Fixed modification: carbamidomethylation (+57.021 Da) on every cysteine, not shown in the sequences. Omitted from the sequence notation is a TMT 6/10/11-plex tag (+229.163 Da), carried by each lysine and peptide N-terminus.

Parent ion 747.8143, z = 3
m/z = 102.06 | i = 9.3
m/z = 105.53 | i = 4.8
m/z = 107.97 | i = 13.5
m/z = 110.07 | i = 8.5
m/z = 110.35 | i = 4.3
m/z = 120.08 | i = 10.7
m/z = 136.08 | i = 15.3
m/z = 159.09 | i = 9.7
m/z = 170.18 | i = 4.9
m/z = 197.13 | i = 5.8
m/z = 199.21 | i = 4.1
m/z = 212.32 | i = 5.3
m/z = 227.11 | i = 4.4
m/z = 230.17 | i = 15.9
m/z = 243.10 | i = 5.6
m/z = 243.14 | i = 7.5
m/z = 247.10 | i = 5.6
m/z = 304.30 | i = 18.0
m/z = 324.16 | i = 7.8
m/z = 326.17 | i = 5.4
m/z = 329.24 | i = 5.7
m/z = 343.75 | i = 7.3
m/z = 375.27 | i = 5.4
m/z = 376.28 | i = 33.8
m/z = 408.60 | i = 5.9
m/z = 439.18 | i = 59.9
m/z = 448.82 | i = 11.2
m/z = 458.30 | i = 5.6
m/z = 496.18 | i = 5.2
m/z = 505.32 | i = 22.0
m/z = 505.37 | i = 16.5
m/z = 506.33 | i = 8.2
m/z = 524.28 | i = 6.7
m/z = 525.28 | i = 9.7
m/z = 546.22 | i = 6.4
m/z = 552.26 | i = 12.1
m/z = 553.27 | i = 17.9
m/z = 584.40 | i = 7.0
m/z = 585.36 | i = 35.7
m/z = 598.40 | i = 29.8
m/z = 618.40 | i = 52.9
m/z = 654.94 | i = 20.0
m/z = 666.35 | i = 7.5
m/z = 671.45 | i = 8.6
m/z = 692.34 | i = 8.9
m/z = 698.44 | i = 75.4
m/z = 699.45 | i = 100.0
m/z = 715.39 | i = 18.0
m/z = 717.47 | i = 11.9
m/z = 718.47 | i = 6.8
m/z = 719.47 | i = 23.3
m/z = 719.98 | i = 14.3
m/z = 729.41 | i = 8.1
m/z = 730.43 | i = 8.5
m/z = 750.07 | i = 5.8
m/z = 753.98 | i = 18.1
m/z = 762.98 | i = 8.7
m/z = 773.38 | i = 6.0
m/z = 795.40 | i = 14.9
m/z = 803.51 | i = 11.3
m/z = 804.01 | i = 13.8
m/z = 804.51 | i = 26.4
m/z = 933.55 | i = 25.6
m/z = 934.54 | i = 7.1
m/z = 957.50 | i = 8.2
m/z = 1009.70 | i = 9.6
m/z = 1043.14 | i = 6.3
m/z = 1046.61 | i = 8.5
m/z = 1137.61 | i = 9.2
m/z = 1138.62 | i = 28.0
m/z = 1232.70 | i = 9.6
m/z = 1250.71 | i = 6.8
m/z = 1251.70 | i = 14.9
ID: VKPLIWIESVIEK (near certain, 99%)
Matched intensity: 37%; Specificity: one end was not made by the enzyme; Residues whose order the peaks leave open: P3-L4
Fragment matches:
376.28: y1
505.32: y2
618.40: y3
717.47: y4
804.51: y5
933.55: y6
1046.61: y7
1232.70: y8
329.24: b1
343.75: b2^2+
448.82: b4^2+
1009.70: b5
505.37: b5^2+
598.40: b6^2+
654.94: b7^2+
719.47: b8^2+
762.98: b9^2+
753.98: b9-18^2+
803.51: b10-18^2+
804.01: b10-17^2+
102.06: imm. E
159.09: imm. W
230.17: tag ion

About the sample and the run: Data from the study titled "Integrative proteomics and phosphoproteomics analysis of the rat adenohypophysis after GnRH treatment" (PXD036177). The sample was obtained from Rattus norvegicus. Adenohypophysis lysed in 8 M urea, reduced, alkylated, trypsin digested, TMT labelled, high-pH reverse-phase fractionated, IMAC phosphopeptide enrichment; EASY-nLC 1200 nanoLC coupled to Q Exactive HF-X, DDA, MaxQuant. Sample conditions: material: adenohypophysis; multiplexed conditions: negative control and GnRH (gonadorelin) treated. Proteolysis: trypsin. Fragmentation technique: HCD.